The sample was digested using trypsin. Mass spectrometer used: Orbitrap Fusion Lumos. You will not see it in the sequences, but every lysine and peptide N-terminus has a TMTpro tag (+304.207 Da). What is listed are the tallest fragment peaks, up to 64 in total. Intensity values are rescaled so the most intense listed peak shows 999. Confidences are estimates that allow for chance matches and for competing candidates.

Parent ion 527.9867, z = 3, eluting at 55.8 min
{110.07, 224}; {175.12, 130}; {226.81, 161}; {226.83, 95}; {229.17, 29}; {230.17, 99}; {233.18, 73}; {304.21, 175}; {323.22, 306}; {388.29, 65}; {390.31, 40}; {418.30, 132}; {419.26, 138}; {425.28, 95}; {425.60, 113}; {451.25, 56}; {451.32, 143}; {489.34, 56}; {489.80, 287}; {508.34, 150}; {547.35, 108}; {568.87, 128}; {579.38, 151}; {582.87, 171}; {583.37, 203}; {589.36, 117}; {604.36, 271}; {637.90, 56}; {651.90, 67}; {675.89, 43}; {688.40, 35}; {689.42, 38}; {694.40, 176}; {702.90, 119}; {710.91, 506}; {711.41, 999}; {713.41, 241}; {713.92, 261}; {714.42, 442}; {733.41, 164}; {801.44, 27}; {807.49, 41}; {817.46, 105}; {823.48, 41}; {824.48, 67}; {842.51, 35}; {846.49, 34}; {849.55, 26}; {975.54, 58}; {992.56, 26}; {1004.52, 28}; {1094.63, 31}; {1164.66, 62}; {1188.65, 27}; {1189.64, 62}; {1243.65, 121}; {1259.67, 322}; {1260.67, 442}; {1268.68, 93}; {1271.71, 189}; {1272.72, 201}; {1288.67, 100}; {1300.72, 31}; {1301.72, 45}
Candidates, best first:
1) IADELEKR [high, 99%]
Modified residues: only the fixed ones; Calculated mass: 1580.9383 Da; Backbone bonds with an ion: 7 of 7; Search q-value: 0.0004; Neutral mass: 1580.938 Da; Residues whose order the peaks leave open: none
Peak assignments:
- 175.12: y1
- 304.21: y2²⁺
- 390.31: a1
- 418.30: b1
- 425.28: y4²⁺
- 489.34: b2
- 489.80: y5²⁺
- 604.36: b3
- 733.41: b4
- 846.49: b5
- 849.55: y4
- 975.54: b6
- 1164.66: y7